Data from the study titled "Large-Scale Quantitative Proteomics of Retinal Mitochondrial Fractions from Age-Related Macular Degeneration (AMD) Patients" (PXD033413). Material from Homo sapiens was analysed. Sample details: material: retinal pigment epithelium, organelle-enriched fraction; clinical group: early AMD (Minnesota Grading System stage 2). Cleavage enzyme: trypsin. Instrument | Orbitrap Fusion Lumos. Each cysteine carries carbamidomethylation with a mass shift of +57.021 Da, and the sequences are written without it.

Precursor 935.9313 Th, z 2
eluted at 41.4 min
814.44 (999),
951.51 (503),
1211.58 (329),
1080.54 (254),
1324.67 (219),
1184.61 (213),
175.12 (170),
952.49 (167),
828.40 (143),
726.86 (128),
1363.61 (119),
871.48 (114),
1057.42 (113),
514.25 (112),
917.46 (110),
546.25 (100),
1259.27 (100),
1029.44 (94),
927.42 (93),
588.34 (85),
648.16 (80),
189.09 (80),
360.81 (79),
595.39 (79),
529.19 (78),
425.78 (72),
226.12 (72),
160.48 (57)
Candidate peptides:
1. SESDGALMEHPEVSQVR | 0.99
Mods: none | Chemical formula: C76H123N23O30S | Theoretical neutral mass: 1869.8527 Da | Intensity explained: 66% | Bond coverage: 8 of 16 | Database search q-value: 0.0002 | Protein: Bestrophin-1 (BEST1, O76090) | Measured neutral mass: 1869.848 Da | Termini: one end was not made by the enzyme
Peak identities: 175.12 y1, 588.34 y5, 814.44 y7, 951.51 y8, 1080.54 y9, 1211.58 y10, 1324.67 y11, 726.86 y13++, 1057.42 b10, 529.19 b6-H2O, 189.09 a2, 1029.44 a10, 927.42 parent-NH3++